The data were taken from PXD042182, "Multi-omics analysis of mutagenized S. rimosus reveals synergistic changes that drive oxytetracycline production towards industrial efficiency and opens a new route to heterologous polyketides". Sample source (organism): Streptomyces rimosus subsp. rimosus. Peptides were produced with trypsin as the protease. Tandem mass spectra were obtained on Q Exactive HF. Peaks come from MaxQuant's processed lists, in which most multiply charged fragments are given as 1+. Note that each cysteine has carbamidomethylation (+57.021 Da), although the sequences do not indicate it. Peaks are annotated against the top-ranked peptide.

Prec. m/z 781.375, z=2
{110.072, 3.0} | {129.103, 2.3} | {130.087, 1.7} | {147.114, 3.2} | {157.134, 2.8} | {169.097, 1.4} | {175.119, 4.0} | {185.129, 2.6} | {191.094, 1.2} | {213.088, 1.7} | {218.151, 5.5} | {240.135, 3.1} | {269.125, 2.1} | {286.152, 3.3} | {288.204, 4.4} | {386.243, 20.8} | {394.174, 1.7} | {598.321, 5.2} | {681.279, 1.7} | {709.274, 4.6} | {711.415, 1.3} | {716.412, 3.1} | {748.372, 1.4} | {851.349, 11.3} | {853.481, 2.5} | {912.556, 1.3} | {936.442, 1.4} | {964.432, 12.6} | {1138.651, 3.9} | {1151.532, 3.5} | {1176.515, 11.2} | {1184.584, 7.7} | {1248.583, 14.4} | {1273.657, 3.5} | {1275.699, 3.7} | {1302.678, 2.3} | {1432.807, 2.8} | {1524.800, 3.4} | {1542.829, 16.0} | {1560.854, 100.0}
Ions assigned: 386.243 -> y4, 964.432 -> b10, 851.349 -> b9, 1176.515 -> b12, 218.151 -> y2, 598.321 -> y6, 709.274 -> b7, 147.114 -> y1, 240.135 -> internal PAA, 110.072 -> imm. H, 853.481 -> y9, 129.103 -> y1-H2O, 394.174 -> b5-H2O, 681.279 -> a7, 130.087 -> y1-NH3, 936.442 -> a10
Suggested sequence: [Gln->pyro-Glu]-QGAATCHAALPDPAAK (0.90)
PTMs: cyclisation to pyroglutamate on the N-terminus | Formula: C66H104N20O22S | Theoretical neutral mass: 1560.7355 Da | Bond coverage: 6 of 15 | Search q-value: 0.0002 | Taxon: Streptomyces rimosus | Order taken from the database: Q1-H7, P11-D12, P13-A14